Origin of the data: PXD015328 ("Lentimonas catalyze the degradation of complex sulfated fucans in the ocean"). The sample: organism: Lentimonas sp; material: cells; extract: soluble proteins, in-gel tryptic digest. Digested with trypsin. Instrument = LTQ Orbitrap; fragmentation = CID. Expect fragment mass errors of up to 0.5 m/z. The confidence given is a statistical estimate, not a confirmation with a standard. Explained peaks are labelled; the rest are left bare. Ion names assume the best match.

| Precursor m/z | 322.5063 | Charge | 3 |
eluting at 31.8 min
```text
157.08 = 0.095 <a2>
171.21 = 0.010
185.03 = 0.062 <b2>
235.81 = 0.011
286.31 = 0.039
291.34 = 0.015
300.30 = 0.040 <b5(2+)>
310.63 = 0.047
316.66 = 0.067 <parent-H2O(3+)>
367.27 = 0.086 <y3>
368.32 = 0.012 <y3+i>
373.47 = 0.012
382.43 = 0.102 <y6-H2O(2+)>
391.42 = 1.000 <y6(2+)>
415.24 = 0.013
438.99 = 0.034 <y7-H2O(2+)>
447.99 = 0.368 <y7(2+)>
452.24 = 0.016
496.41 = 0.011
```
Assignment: ALREEGYK
Confidence: confident, 98%
Elemental formula: C42H68N12O14 | Calculated mass: 964.4978 Da | Error: -0.7 ppm | Share of listed intensity explained: 92% | Backbone bonds with an ion: 3 of 7